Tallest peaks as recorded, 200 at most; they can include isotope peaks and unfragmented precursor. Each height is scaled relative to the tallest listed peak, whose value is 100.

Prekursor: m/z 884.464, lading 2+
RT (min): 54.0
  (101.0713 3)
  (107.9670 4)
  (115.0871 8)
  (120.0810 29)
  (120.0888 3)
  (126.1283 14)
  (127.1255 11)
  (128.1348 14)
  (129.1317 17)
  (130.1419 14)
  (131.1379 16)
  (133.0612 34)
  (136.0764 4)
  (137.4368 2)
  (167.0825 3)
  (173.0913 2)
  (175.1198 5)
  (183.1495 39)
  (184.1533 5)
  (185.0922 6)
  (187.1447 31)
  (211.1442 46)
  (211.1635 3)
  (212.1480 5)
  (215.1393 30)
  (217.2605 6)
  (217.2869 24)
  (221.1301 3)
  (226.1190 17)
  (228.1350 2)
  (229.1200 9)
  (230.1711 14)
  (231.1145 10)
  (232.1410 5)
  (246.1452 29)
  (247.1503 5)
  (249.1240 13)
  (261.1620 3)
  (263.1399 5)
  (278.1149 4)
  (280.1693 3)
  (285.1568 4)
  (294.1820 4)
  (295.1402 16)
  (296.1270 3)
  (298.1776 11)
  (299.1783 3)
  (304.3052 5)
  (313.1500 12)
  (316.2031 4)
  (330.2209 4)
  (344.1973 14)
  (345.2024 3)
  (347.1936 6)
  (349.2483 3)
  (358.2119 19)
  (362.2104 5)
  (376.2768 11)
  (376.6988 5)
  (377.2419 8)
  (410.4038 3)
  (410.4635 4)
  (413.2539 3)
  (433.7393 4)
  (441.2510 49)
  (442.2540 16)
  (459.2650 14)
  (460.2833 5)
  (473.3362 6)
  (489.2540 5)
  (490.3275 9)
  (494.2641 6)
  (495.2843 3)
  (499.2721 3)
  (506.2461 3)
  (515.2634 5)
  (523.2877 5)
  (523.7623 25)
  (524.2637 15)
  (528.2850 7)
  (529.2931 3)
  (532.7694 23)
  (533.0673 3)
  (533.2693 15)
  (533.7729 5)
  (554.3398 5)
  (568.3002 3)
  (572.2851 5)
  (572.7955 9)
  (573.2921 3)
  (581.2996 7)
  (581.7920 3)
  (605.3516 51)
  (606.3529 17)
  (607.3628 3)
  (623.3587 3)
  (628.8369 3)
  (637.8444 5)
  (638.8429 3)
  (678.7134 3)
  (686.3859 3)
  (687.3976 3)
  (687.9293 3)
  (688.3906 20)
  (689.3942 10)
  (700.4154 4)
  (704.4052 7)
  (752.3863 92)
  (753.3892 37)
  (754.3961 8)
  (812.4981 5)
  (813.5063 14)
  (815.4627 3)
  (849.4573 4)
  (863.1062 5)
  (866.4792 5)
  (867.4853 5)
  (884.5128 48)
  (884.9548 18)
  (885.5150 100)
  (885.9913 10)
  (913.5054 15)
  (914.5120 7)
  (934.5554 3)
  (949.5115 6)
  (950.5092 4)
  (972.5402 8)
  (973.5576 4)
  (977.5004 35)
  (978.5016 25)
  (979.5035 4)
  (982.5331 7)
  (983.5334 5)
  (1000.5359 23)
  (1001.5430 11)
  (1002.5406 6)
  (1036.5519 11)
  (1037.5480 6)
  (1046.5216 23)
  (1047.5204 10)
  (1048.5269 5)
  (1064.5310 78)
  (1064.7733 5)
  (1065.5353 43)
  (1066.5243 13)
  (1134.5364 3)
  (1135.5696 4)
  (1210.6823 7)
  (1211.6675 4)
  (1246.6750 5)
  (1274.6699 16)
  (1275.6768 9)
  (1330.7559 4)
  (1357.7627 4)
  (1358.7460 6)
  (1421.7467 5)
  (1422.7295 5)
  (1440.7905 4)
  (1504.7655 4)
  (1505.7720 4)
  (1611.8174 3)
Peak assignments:
y1 +N 133.0612
y2 +L 246.1452
y3 +T 347.1936
y4 +F 494.2641
y6 +PL 704.4052
b1 +(+229.16)-F 377.2419
b2 +L 490.3275
b3 +D 605.3516
b4 +M(+15.99) 752.3863
b6 +PQ 977.5004
b7 +S 1064.5310
b9 +PL 1274.6699
b10 +F 1421.7467
y2-H2O 228.1350
y2-NH3 229.1200
y6-H2O 686.3859
b4-CH4SO 688.3906
b6-CH4SO 913.5054
b7-CH4SO 1000.5359
b7-H2O 1046.5216
b11-H2O 1504.7655
a1 349.2483
a6 949.5115
a9 1246.6750
internal PQS-H2O 295.1402
internal SPL 298.1776
internal PQS 313.1500
internal LFT-H2O 344.1973
internal PLF 358.2119
internal LFT 362.2104
internal PLFT 459.2650
internal PQSPL 523.2877
imm. Q 101.0713
imm. F 120.0810
intact tag 230.1711
reporter ion 126.1283
reporter ion 127.1255
reporter ion 128.1348
reporter ion 129.1317
reporter ion 130.1419
reporter ion 131.1379
y2 M+1 247.1503
internal SPL M+1 299.1783
internal LFT-H2O M+1 345.2024
b3 M+1 606.3529
b4-CH4SO M+1 689.3942
b4 M+1 753.3892
b4 M+2 754.3961
b6-CH4SO M+1 914.5120
a6 M+1 950.5092
b6 M+1 978.5016
b6 M+2 979.5035
b7-CH4SO M+1 1001.5430
b7-CH4SO M+2 1002.5406
b7-H2O M+1 1047.5204
b7-H2O M+2 1048.5269
b7 M+1 1065.5353
b9 M+1 1275.6768
b11-H2O M+1 1505.7720
Possible identities:
1. (+229.16)-FLDM(+15.99)PQSPLFTLN | very strong, 99%
Mods: a TMT 6/10/11-plex tag on the N-terminus and oxidation on M4 | Chemical formula: C79[13C]4H127N16[15N]O23S | Precursor neutral mass: 1766.913 Da

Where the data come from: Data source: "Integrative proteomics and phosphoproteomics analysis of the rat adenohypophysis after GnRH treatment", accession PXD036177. This one is from Rattus norvegicus. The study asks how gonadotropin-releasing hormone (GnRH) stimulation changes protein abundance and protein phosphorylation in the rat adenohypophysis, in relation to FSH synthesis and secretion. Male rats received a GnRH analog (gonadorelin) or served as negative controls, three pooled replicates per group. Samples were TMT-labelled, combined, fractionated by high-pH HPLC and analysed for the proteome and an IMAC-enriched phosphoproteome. Sample conditions: material: adenohypophysis; multiplexed conditions: negative control and GnRH (gonadorelin) treated. Peptides were generated by digestion with trypsin. The measurements used Q Exactive HF as the mass spectrometer and HCD for fragmentation.